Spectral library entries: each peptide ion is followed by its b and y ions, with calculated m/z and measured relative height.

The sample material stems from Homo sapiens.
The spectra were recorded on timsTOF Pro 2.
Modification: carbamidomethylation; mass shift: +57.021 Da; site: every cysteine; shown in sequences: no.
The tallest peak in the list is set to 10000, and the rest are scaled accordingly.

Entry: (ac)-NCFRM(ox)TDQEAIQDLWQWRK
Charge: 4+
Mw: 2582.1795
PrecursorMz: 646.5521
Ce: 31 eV
productMz: [303.214,402.219,458.761,489.293,516.275,580.304,617.352,620.261,636.846,672.365,736.886,800.915,803.431,858.429,916.515,1031.542,1159.601]
rel: [1433,6274,3181,3611,4614,6274,3552,1118,8311,4814,4785,6216,10000,6675,1833,1833,5703]
annotation: ["y2","y5++","y6++","y3","y7++","y8++","y4","b4","y9++","y10++","y11++","y12++","y5","y13++","y6","y7","y8"]

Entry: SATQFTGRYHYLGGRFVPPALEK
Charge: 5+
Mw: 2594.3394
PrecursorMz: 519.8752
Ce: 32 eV
productMz: [276.155,389.239,425.214,460.277,557.324,557.329,642.377,654.382,849.421,873.970,1031.055]
rel: [10000,7534,7817,5210,5776,4226,4719,9014,8237,8452,3872]
annotation: ["y2","y3","b8++","y4","y10++","y5","y12++","y6","b8","y15++","y18++"]

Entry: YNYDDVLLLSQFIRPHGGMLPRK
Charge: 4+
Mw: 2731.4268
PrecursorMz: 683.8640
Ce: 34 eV
productMz: [278.114,631.369,671.231,704.903,758.434,768.933,770.299,812.449,868.991,883.383,925.533,982.075,992.546,1031.609]
rel: [5986,5576,6528,8027,9795,8638,4285,2313,6665,5308,7007,10000,6260,3130]
annotation: ["b2","y11++","b5","y12++","y7","y13++","b6","y14++","y15++","b7","y16++","y17++","y9","y18++"]

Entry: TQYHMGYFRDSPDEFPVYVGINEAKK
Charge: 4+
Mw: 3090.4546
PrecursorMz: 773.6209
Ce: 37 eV
productMz: [295.169,429.756,511.287,530.236,589.330,609.348,661.276,682.882,702.414,759.436,799.838,858.504,864.360,937.894,986.420,1021.568,1035.954,1117.486,1120.636,1167.020,1195.531,1217.689,1252.073,1299.557,1364.757]
rel: [3135,4377,3513,3730,2108,2947,3271,2108,2217,10000,2324,4595,9106,2487,946,1892,2217,2297,2703,892,4351,2135,1892,1081,649]
annotation: ["y5++","y8++","y9++","b4","y5","y11++","b5","y12++","y6","y7","b13++","y8","b14++","b15++","b16++","y9","b17++","b18++","y10","b19++","b20++","y11","b21++","b10","y12"]

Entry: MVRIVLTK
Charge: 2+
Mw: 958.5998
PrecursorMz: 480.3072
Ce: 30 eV
productMz: [231.116,248.160,361.245,387.217,460.313,500.301,599.370,712.454,729.498,813.502,828.567]
rel: [2886,3303,3333,3601,3364,3660,10000,3394,1697,2590,952]
annotation: ["b2","y2","y3","b3","y4","b4","b5","b6","y6","b7","y7"]

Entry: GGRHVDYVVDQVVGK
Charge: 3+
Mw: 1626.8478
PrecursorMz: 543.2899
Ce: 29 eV
productMz: [271.151,303.203,311.656,393.188,402.271,408.210,442.722,492.257,507.279,530.330,549.770,561.295,613.799,622.306,645.357,663.333,679.359,741.378,744.425,785.369,843.493,884.437,983.506,1006.557,1098.533,1121.584,1226.591,1325.660]
rel: [2603,6465,4631,8354,3042,6055,2603,1644,2301,2028,2246,1014,2246,6494,5342,3096,2274,3013,10000,6958,2246,2659,2274,2384,1453,2629,986,2000]
annotation: ["b3","y3","b6++","b7++","y4","b4","b8++","b9++","b5","y5","b10++","y10++","b11++","b6","y6","b12++","y12++","b14++","y7","b7","y8","b8","b9","y9","b10","y10","b11","b12"]

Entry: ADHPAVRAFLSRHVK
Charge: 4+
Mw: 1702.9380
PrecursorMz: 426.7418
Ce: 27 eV
productMz: [324.130,370.232,606.870,626.373,642.388,690.915,779.423,886.526,957.563]
rel: [3081,6201,3882,2954,7090,10000,4514,3081,3123]
annotation: ["b3","y6++","y10++","y5","y11++","y12++","b14++","y7","y8"]

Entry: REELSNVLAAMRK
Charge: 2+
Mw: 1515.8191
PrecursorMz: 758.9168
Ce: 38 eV
productMz: [415.194,615.310,828.421,989.556,1083.579,1102.640]
rel: [10000,6060,5576,8848,2307,6152]
annotation: ["b3","b5","b7","y9","b10","y10"]

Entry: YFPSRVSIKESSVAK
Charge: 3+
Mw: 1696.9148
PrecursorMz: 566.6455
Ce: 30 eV
productMz: [310.666,311.139,317.218,404.250,475.758,491.282,495.224,620.325,645.872,691.359,694.399,740.893,748.420,750.393,767.933,837.425,861.504,948.536,950.509,1047.604]
rel: [2311,1733,2023,3467,1978,2200,2688,3511,4199,1912,10000,3333,756,1934,2467,2311,1355,800,1466,1267]
annotation: ["y6++","b2","y3","y4","b8++","y5","b4","y6","y12++","b12++","y13++","b13++","y7","b6","y14++","b7","y8","y9","b8","y10"]